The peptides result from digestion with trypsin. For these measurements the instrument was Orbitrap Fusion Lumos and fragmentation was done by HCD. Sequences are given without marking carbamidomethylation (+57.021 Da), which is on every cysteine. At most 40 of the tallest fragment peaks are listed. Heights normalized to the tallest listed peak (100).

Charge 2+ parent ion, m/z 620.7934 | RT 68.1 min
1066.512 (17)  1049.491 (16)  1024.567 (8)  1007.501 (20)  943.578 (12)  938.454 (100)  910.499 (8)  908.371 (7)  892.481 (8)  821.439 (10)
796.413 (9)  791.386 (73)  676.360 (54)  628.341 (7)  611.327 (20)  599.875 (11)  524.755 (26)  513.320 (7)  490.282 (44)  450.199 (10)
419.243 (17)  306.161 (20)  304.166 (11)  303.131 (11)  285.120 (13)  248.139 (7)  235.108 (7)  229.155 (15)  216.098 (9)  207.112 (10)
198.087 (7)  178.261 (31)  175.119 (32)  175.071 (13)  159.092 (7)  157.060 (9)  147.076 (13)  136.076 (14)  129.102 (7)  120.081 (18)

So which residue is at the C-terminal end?
Arginine (R)

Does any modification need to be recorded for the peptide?
The answer is no.

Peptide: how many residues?
Peptide length = 10 residues.

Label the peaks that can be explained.
| m/z | ion |
|---|---|
| 175.119 | y1 +R |
| 306.161 | y2 +M |
| 419.243 | y3 +L |
| 490.282 | y4 +A |
| 676.360 | y5 +W |
| 791.386 | y6 +D |
| 938.454 | y7 +F |
| 1066.512 | y8 +Q |
| 175.071 | b2 +SS |
| 303.131 | b3 +Q |
| 450.199 | b4 +F |
| 1049.491 | y8-NH3 |
| 524.755 | y8-H2O²⁺ |
| 157.060 | b2-H2O |
| 285.120 | b3-H2O |
| 147.076 | a2 |
| 198.087 | int(SQ-H2O) |
| 216.098 | int(SQ) |
| 120.081 | imm. F |
| 159.092 | imm. W |

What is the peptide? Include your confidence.
SSQFDWALMR [very strong, 99%]